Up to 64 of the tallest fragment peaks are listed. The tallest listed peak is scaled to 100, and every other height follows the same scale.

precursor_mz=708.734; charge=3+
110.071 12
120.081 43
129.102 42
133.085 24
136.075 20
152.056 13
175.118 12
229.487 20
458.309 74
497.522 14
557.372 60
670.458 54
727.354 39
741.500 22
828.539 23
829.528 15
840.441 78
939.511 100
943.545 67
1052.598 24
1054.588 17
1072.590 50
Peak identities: 175.118 (y1), 458.309 (y4), 557.372 (y5), 670.458 (y6), 727.354 (b7), 741.500 (y7), 828.539 (y8), 840.441 (b8), 939.511 (b9), 943.545 (y9), 1052.598 (b10), 1054.588 (y10-H2O), 1072.590 (y10)
Interpretation: N(+0.98)GLKPSEIVIEDSAIVGIIR, probability 0.90
Theoretical neutral mass: 2123.1838 Da; Matched intensity: 75%; Species: Vibrio cholerae; Order not shown by the fragments: N1-E7, G17-I19

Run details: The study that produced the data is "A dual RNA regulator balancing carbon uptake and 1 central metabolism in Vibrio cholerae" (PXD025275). Sampled organism(s): Vibrio cholerae O1 biovar El Tor str. N16961. Sample details: material: cell lysate immunoprecipitate; genotype: wild type with SPA-tagged vcdP over-expression plasmid; treatment: anti-FLAG pull-down; medium: LB; time: mid-log phase. Enzyme: trypsin. Note that the data were acquired on Q Exactive Plus with HCD fragmentation.